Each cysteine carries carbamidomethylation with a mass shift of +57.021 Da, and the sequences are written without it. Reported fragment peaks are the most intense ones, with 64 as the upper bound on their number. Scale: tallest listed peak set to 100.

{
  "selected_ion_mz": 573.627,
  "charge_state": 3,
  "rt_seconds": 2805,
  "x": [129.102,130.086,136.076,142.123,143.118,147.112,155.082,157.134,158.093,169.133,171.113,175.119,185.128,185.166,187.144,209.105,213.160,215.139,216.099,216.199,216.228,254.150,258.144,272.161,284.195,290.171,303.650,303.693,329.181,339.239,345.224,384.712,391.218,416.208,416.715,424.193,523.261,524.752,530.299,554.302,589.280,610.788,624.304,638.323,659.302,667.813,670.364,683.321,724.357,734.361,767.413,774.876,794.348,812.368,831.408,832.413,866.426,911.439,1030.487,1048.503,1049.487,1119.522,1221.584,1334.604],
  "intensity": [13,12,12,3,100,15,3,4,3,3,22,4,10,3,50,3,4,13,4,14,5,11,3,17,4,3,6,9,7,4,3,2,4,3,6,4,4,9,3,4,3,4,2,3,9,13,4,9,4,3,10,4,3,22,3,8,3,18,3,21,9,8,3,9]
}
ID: ALQSVATFDAYIYEK - 0.85; ALSQVATFDAYIYEK - 0.05
Modifications: none
Formula: C80H119N17O25
Explained intensity: 18%
Backbone bonds with an ion: 4 of 14
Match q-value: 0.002
From protein: Universal stress protein (IGS65_009305, A0AAX1K329)
Position in protein: 45-59
Taxon: Streptococcus mutans
What each peak is for the first candidate:
| m/z | ion |
|---|---|
| 129.102 | y1-H2O+ |
| 130.086 | y1-NH3+ |
| 136.076 | imm. Y |
| 147.112 | y1+ |
| 157.134 | a2+ |
| 185.128 | b2+ |
| 258.144 | y2-H2O+ |
| 524.752 | y8++ |
| 610.788 | y10++ |
| 1030.487 | y8-H2O+ |
| 1048.503 | y8+ |
Probable co-eluting peptide: IAVLTSGGDAPGM(ox)NAAVR (3+, m/z 572.63): y1+ 175.119, b3+ 284.195, y3+ 345.224, y5+ 530.299, y7+ 734.361, y8+ 831.408

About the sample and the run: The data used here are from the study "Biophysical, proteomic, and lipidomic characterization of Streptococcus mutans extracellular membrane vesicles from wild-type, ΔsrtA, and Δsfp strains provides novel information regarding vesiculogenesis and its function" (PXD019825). organism=Streptococcus mutans serotype C. The sample: material: cytoplasmic membrane; medium: Terleckyj defined medium; genotype: wild type. Proteolytic enzyme: trypsin. The peptides were measured on Q Exactive HF.